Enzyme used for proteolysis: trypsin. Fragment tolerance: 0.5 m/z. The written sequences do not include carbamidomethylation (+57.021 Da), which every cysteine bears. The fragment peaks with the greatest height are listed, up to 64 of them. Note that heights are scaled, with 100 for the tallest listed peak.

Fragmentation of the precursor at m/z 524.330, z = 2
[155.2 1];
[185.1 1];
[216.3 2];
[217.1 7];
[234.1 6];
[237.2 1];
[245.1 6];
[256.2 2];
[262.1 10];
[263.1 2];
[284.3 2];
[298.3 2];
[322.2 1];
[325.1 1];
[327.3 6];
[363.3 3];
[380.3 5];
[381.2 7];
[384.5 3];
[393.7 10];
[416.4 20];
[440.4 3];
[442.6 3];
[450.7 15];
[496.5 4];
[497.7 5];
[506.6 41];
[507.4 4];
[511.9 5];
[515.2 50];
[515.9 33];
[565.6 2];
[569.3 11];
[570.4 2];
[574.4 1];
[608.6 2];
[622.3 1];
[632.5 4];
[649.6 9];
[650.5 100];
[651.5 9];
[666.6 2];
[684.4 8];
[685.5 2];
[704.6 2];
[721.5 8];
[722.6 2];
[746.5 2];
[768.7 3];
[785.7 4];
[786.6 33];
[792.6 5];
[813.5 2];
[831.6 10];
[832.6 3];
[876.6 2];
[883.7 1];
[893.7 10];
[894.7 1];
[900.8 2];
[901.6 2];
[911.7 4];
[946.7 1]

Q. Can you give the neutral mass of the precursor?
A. It is 1046.645 Da, since (m/z − 1.00728) × 2 gives that value.

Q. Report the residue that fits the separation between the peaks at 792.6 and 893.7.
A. The observed gap, 101.1, agrees with the residue mass of threonine (T), 101.0.

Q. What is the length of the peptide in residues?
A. Residues: 9.

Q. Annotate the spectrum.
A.
y6: 650.5
p-H2O++: 515.2
y7: 786.6
y8++: 450.7
b2: 262.1
y7++: 393.7
b8: 893.7
y6 13C: 651.5
b6: 721.5
b3-NH3: 381.2
a2: 234.1
b2-NH3: 245.1
y3: 327.3
b3-H2O: 380.3
b7: 792.6
y6-H2O: 632.5
y4: 440.4
y7-H2O: 768.7
y2: 256.2
b6 13C: 722.6
b8 13C: 894.7

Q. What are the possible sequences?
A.
1. FNK[Label:13C(6)15N(2)]PLIATK[Label:13C(6)15N(2)] (0.99)

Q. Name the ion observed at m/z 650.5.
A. m/z 650.5 = y6; the last 6 residues (PLIATK), charge 1+.

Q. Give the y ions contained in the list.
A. y2, y3, y4, y6, y7 and y8.

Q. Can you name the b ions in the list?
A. b2, b6, b7 and b8.